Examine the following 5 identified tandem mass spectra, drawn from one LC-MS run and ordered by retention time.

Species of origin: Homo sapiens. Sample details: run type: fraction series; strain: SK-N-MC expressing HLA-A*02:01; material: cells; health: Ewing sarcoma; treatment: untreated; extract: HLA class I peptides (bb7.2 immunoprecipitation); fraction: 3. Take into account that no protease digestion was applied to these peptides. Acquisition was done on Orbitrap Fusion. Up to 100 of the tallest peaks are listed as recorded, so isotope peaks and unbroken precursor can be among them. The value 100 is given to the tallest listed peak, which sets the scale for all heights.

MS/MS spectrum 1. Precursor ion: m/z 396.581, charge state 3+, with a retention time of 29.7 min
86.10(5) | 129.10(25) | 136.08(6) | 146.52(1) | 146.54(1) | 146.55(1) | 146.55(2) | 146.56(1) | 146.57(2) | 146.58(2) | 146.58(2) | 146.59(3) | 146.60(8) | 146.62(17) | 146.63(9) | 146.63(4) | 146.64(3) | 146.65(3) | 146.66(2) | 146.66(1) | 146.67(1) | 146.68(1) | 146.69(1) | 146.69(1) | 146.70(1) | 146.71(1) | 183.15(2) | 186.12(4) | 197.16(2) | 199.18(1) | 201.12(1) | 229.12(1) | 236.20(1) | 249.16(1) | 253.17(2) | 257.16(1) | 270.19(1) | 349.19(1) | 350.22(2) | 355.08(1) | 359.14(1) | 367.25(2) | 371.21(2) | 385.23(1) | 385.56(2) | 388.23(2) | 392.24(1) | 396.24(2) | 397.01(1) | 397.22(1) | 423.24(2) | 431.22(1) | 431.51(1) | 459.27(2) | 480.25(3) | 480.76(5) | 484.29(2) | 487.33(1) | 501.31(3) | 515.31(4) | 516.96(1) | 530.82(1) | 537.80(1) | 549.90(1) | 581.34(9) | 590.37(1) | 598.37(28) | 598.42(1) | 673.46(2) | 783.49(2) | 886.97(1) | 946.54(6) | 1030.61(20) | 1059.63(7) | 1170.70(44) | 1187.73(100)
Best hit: KLYGKPIRVN 0.99
Elemental formula: C55H94N16O13 | Matched intensity: 45% | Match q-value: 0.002 | From protein: Splicing factor 3B subunit 4 (SF3B4, Q15427) | Observed mass: 1186.721 Da
Explained peaks:
86.10 imm. L/I
136.08 imm. Y
371.21 y(3)-NH3+
388.23 y(3)+
392.24 y(7)++
484.29 y(4)-NH3+
501.31 y(4)+
581.34 y(5)-NH3+
590.37 b(5)+
598.37 y(5)+
783.49 y(7)+
946.54 y(8)+
1059.63 y(9)+
1187.73 p+

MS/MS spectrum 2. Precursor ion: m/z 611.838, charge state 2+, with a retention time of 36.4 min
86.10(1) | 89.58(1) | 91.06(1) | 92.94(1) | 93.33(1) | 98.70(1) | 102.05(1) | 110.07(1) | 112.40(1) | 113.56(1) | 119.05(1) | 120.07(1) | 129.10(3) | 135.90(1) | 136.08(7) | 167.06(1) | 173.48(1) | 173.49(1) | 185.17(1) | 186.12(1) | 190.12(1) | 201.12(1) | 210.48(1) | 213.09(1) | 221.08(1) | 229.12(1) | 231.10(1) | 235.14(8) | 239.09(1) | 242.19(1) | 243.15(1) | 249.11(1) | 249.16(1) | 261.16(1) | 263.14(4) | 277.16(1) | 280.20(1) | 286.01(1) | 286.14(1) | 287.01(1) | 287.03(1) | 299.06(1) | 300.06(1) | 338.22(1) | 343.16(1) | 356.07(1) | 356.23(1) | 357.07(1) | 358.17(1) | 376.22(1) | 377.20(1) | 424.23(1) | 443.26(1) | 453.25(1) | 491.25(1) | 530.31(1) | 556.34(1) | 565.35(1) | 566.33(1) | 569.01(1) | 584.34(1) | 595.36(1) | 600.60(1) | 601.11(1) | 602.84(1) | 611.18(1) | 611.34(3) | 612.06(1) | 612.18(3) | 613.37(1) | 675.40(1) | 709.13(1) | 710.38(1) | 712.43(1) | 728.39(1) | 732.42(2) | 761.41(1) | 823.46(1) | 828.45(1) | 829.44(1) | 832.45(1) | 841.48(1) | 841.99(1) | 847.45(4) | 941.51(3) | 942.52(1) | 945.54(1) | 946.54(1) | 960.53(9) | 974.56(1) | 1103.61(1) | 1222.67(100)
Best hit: YVIDGGKIKET 0.90
Elemental formula: C55H91N13O18 | Matched intensity: 81% | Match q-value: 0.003 | From protein: ATP-dependent DNA/RNA helicase DHX36 (DHX36, Q9H2U1) | Observed mass: 1221.661 Da
Explained peaks:
86.10 imm. L/I
102.05 y(1)-H2O+
120.07 y(1)+
136.08 imm. Y
231.10 y(2)-H2O+
235.14 a(2)+
243.15 internal-GGK
249.11 y(2)+
263.14 b(2)+
286.14 internal-IDG
343.16 internal-IDGG
356.23 internal-GGKI
358.17 internal-DGGK
376.22 b(3)+
377.20 y(3)+
424.23 y(8)++
491.25 b(4)+
530.31 y(10)++
602.84 p-H2O++
675.40 y(6)+
732.42 y(7)+
829.44 b(8)-NH3+
847.45 y(8)+
942.52 y(9)-H2O+
960.53 y(9)+
974.56 b(9)+
1103.61 b(10)+
1222.67 p+

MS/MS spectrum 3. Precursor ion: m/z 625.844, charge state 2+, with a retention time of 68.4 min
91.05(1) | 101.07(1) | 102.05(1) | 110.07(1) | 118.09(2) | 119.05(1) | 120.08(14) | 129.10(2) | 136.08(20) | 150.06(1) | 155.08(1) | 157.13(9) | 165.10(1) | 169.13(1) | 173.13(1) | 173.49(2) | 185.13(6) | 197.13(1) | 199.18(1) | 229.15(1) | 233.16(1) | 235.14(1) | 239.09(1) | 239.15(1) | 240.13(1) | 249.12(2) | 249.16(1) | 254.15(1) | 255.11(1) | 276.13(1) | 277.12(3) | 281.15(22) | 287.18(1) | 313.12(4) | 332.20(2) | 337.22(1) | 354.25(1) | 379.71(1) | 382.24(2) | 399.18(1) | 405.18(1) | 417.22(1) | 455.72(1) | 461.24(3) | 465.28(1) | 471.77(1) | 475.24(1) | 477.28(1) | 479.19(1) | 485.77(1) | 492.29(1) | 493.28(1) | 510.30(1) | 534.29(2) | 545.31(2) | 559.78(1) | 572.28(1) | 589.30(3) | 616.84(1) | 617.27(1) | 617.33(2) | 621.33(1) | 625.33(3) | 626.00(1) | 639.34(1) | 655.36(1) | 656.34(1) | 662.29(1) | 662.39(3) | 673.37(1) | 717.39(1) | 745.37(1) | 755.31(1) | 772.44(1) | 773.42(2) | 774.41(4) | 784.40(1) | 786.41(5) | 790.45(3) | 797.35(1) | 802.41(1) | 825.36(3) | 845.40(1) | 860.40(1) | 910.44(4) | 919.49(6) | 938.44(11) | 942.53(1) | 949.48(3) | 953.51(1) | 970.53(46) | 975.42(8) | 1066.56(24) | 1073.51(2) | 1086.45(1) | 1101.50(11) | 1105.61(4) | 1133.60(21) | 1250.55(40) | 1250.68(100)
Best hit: ALFEQKGPVYV 0.99
Elemental formula: C60H91N13O16 | Matched intensity: 69% | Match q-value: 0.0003 | From protein: Sodium/potassium-transporting ATPase subunit beta-3 (ATP1B3, P54709) | Observed mass: 1249.673 Da
Explained peaks:
101.07 imm. Q
102.05 imm. E
118.09 y(1)+
120.08 imm. F
136.08 imm. Y
155.08 internal-GP
157.13 a(2)+
169.13 internal-PV-CO
185.13 b(2)+
197.13 internal-PV
249.12 internal-FE-CO
254.15 internal-GPV
277.12 internal-FE
281.15 y(2)+
332.20 b(3)+
382.24 internal-KGPV
405.18 internal-FEQ
417.22 internal-GPVY
461.24 b(4)+
477.28 y(4)+
485.77 b(9)++
534.29 y(5)+
589.30 b(5)+
616.84 p-H2O++
617.33 p-NH3++
662.39 y(6)+
717.39 b(6)+
773.42 y(7)-NH3+
774.41 b(7)+
790.45 y(7)+
919.49 y(8)+
953.51 b(9)-NH3+
970.53 b(9)+
1066.56 y(9)+
1105.61 a(10)+
1133.60 b(10)+
1250.68 p+

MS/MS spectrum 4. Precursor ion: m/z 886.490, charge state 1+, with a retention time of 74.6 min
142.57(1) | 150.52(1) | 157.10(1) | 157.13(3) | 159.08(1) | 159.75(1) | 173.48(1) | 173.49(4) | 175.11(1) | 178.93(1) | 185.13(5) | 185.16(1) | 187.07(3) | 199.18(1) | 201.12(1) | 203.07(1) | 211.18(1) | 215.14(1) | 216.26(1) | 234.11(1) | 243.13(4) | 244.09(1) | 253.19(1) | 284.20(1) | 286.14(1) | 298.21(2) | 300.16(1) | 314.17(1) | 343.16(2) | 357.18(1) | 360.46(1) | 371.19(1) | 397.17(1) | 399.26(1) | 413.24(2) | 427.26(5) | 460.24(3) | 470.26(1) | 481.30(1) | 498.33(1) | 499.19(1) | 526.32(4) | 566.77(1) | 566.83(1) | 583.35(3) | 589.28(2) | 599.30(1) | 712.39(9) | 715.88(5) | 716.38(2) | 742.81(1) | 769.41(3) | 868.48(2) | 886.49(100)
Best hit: ALIEVGEGV 0.99
Elemental formula: C39H67N9O14 | Matched intensity: 83% | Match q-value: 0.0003 | From protein: Paraneoplastic antigen-like protein 8A (PNMA8A, Q86V59) | Observed mass: 885.483 Da
Explained peaks:
157.10 y(2)-H2O+
157.13 a(2)+
159.08 internal-GE-CO
175.11 y(2)+
185.13 b(2)+
187.07 internal-GE
215.14 internal-IE-CO
243.13 internal-IE
244.09 internal-GEG
286.14 y(3)-H2O+
298.21 b(3)+
343.16 y(4)-H2O+
399.26 a(4)+
427.26 b(4)+
460.24 y(5)+
498.33 a(5)+
526.32 b(5)+
583.35 b(6)+
589.28 y(6)+
712.39 b(7)+
769.41 b(8)+
868.48 p-H2O+
886.49 p+

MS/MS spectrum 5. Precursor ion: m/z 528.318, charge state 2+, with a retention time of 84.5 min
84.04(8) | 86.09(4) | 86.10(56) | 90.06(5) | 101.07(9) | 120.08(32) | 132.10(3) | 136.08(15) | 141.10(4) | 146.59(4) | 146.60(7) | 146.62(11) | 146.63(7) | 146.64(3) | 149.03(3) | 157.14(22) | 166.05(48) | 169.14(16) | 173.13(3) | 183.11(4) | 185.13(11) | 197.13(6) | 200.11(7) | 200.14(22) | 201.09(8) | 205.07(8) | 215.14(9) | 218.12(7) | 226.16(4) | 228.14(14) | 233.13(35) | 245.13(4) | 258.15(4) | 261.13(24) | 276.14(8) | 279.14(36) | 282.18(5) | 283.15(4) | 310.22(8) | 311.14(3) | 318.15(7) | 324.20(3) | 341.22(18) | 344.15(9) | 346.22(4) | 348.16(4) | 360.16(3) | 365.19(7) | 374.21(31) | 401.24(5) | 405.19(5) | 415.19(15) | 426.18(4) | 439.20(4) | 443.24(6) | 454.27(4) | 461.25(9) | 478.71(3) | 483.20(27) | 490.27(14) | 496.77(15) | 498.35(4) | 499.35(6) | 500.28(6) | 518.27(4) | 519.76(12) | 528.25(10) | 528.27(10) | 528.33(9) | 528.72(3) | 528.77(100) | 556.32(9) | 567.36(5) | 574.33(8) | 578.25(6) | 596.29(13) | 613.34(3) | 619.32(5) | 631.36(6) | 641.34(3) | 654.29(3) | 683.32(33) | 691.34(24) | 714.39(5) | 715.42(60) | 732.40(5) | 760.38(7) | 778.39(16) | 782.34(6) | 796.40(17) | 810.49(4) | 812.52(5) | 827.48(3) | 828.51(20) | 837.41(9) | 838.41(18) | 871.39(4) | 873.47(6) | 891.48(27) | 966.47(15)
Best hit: NLLPKPFNL 0.95
Elemental formula: C51H82N12O12 | Matched intensity: 21% | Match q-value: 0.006 | From protein: Teneurin-1 (TENM1, Q9UKZ4) | Observed mass: 1054.621 Da
Explained peaks:
86.10 imm. L/I
120.08 imm. F
132.10 y(1)+
200.14 a(2)+
228.14 b(2)+
324.20 b(3)-NH3+
341.22 b(3)+
490.27 y(4)+
528.33 p++
715.42 y(6)+
810.49 b(7)+
828.51 y(7)+